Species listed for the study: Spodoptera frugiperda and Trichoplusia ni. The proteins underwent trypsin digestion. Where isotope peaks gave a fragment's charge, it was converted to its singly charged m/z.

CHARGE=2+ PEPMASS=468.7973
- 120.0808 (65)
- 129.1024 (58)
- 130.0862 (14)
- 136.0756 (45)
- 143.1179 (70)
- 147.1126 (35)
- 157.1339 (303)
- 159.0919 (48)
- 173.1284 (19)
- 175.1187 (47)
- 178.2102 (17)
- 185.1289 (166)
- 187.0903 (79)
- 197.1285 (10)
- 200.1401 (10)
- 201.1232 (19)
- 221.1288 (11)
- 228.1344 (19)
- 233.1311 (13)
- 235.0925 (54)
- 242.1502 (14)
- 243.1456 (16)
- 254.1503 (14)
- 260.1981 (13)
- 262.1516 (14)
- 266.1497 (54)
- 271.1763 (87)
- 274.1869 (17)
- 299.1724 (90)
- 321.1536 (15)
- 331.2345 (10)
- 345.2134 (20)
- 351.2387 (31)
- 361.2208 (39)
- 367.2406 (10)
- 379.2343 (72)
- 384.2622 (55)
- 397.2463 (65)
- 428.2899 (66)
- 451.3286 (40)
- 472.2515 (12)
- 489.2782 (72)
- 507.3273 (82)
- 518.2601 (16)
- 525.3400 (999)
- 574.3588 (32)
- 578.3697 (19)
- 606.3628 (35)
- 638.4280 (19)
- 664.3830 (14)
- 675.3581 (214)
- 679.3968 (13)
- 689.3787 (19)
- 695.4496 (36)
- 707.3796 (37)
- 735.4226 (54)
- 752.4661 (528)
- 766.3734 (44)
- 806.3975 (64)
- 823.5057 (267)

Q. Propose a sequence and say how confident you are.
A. LAGGIPPALK
Chance of being right: 99%

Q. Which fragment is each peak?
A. 147.1126 y1+, 260.1981 y2+, 331.2345 y3+, 428.2899 y4+, 525.3400 y5+, 638.4280 y6+, 695.4496 y7+, 752.4661 y8+, 823.5057 y9+, 185.1289 b2+, 242.1502 b3+, 299.1724 b4+, 606.3628 b7+, 129.1024 y1-H2O+, 130.0862 y1-NH3+, 157.1339 a2+, 271.1763 a4+, 578.3697 a7+, 228.1344 internal-GGI, 266.1497 internal-PPA, 379.2343 internal-IPPA

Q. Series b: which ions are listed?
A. b2, b3, b4 and b7.